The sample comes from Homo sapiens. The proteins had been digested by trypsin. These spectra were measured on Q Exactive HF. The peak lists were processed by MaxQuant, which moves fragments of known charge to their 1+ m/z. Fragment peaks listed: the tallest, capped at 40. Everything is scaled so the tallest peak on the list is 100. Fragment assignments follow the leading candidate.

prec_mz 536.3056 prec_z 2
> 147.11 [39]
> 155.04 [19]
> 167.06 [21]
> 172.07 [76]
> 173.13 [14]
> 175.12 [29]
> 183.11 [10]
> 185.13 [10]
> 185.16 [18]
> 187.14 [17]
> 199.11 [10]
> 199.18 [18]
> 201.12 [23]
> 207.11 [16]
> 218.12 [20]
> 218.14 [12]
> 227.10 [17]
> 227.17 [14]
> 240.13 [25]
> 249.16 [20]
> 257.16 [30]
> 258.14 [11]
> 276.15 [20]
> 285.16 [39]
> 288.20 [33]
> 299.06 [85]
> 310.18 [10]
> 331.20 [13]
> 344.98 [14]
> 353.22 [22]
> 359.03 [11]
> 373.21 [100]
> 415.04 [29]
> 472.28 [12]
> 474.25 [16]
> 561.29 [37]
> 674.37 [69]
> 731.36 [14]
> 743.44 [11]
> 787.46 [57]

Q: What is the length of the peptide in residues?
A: Number of residues: 10.

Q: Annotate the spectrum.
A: {"147.11": "y1+ +K", "276.15": "y2+ +E", "373.21": "y3+ +P", "474.25": "y4+ +T", "561.29": "y5+ +S", "674.37": "y6+ +I", "787.46": "y7+ +I", "172.07": "b2+ +GN", "285.16": "b3+ +I", "258.14": "y2-H2O+", "155.04": "b2-NH3+", "257.16": "a3+", "173.13": "internal IS-CO", "183.11": "internal IS-H2O", "199.11": "internal TP", "199.18": "internal II-CO", "201.12": "internal IS", "227.10": "internal PE", "227.17": "internal II"}

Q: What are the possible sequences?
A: GNIIISTPEK
Reliability: high